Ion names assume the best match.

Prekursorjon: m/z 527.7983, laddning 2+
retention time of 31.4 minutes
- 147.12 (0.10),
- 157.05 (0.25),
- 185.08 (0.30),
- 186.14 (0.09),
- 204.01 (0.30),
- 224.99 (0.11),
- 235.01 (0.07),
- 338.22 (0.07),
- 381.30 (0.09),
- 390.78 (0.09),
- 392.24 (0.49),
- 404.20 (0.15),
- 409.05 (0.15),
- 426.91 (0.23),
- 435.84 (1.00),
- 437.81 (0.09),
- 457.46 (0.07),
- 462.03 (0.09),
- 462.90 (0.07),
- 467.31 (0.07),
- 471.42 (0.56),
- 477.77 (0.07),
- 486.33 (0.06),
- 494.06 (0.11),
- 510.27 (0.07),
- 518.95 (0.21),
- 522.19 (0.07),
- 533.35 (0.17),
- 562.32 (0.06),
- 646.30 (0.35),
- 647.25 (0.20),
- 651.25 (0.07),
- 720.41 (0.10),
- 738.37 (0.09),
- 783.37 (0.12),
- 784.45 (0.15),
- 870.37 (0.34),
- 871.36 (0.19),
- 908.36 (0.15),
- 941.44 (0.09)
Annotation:
mz,ion
147.12,y1
204.01,y2
404.20,y4
533.35,y5
646.30,y6
783.37,y7
392.24,y7^2
870.37,y8
435.84,y8^2
941.44,y9
471.42,y9^2
185.08,b2
409.05,b4
522.19,b5
651.25,b6
738.37,b7
908.36,b9
157.05,a2
518.95,prec-H2O^2
871.36,y8 isotope
Sequences that fit:
* LASHIESLGK - 99%
Modifications: none
Molecular formula: C46H79N13O15
Theoretical neutral mass: 1053.5819 Da
Precursor mass error: +0.2 ppm
Share of listed intensity explained: 72%
Bond coverage: 9 of 9
From protein: Glycerol dehydrogenase (HMPREF0389_00676, D6GPQ3)
Protein positions: 21-30
Taxon: Filifactor alocis
Observed mass: 1053.582 Da
Residues the ladder does not order: none

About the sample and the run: Sample organism: Filifactor alocis. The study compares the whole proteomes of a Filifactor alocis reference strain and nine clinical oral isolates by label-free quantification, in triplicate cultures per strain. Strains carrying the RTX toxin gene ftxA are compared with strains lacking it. Conditions of this sample: material: cells; medium: fastidious anaerobe agar; time: 3 days; extract: tryptic digest (PreOmics iST). Peptides were produced with trypsin as the protease. Instrument used: Orbitrap Fusion. Fragmentation used: HCD. The fragment scans are low resolution (about ±0.5 m/z).